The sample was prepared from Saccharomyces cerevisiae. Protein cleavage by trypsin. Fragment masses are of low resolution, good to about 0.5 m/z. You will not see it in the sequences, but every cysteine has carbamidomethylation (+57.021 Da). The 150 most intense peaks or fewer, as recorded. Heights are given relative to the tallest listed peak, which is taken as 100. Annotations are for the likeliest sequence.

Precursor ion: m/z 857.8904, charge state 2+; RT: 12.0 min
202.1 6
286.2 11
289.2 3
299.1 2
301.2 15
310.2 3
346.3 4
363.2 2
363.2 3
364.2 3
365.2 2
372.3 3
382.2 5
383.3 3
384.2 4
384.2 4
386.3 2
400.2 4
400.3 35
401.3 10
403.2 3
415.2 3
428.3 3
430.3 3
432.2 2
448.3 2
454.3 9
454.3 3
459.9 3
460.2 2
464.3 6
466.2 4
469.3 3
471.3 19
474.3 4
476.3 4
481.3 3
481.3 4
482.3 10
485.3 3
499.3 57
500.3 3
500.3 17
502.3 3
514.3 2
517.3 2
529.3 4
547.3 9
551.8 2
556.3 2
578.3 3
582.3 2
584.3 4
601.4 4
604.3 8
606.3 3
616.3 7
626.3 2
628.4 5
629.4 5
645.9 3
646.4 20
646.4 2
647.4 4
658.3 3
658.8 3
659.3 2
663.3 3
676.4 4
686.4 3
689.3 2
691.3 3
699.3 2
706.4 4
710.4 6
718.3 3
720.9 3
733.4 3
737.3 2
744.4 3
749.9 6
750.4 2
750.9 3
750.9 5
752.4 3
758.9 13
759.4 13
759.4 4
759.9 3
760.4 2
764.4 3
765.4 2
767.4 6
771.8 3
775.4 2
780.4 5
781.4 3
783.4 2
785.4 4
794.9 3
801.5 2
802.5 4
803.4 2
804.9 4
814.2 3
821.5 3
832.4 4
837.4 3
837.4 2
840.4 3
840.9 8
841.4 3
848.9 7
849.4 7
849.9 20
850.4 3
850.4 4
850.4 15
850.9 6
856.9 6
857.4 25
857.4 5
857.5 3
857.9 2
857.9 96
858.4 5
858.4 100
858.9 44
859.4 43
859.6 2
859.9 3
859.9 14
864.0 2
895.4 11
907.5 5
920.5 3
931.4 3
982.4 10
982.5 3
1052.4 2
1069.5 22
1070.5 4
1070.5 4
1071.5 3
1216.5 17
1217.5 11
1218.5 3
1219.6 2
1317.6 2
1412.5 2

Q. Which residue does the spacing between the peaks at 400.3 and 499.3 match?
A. For a gap of 99.0, the match is valine (V), with residue mass 99.1.

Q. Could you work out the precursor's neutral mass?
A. Evaluating 2 × (m/z − 1.00728) gives 1713.766 Da.

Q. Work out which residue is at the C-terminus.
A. Lysine, written K.

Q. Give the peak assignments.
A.
b(3)	286.2
y(3)	363.2
a(4)	372.3
b(4)-18	382.2
b(4)	400.3
b(4) iso1	401.3
a(5)	471.3
y(4)-18	474.3
b(5)-18	481.3
b(5)-17	482.3
b(5)	499.3
b(5) iso1	500.3
y(5)	606.3
b(6)-18	628.4
b(6)-17	629.4
b(6)	646.4
b(7)	733.4
y(14)-18^2	749.9
y(14)^2	758.9
y(7)	780.4
y(7) iso1	781.4
b(8)-18	802.5
parent-18^2	848.9
y(8)	895.4
a(9)	907.5
y(9)	982.4
y(10)-17	1052.4
y(10)	1069.5
y(10) iso1	1070.5
y(11)	1216.5
y(11) iso1	1217.5

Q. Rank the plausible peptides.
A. VVSNVFSSDSSNEESK (0.99)

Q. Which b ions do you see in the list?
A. b3, b4, b5, b6 and b7.

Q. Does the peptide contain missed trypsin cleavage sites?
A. None present.